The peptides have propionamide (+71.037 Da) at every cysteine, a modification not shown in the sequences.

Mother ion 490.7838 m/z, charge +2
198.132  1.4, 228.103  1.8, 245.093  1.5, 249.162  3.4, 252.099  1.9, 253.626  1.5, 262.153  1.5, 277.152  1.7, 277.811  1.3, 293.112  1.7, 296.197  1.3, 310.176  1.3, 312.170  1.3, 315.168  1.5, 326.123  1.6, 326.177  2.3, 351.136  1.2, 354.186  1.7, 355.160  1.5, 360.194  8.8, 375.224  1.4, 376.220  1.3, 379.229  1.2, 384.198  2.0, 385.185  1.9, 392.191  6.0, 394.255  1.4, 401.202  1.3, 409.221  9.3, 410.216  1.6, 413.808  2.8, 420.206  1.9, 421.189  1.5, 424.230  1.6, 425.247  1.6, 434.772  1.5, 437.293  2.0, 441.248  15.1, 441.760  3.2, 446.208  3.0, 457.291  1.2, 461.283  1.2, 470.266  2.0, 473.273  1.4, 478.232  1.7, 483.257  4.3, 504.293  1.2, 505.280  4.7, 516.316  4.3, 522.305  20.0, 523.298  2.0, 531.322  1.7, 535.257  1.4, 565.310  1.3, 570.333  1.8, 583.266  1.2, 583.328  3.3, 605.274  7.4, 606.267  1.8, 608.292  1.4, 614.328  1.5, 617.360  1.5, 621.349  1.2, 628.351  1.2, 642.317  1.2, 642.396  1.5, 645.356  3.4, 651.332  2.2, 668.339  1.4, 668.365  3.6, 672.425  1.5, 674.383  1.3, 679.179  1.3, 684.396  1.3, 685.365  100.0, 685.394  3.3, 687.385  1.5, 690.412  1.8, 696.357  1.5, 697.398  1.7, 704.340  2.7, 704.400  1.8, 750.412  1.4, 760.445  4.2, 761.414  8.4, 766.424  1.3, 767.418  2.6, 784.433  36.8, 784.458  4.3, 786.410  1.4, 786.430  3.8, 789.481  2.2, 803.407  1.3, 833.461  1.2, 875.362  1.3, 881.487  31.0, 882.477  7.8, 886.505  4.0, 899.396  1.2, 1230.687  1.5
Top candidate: VPVYLFSR, 0.99
Calculated monoisotopic mass: 979.5491 Da; Precursor mass error: +4.0 ppm; Share of listed intensity explained: 59%; Bonds covered: 6 of 7; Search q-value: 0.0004; Source protein: Glucose 1,6-bisphosphate synthase (PGM2L1, Q6PCE3); Location: 143-150; Observed mass: 979.553 Da; Cleavage: one end was not made by the enzyme; Order taken from the database: S7-R8
Assigned peaks: 262.153 is y2 +SR, 409.221 is y3 +F, 522.305 is y4 +L, 685.365 is y5 +Y, 784.433 is y6 +V, 881.487 is y7 +P, 441.248 is y7^2, 296.197 is b3 +VPV, 392.191 is y3-NH3, 504.293 is y4-H2O, 505.280 is y4-NH3, 668.339 is y5-NH3, 766.424 is y6-H2O, 767.418 is y6-NH3, 249.162 is int YL-CO, 277.152 is int YL, 360.194 is int PVY, 376.220 is int VYL, 473.273 is int PVYL

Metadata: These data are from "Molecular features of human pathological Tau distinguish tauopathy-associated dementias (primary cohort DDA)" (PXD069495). The sample originates from Homo sapiens. Sample conditions: material: cerebral cortex; clinical group: chronic traumatic encephalopathy; extract: sarkosyl-insoluble fraction. Protease for the digest: trypsin. The instrument used was timsTOF Pro.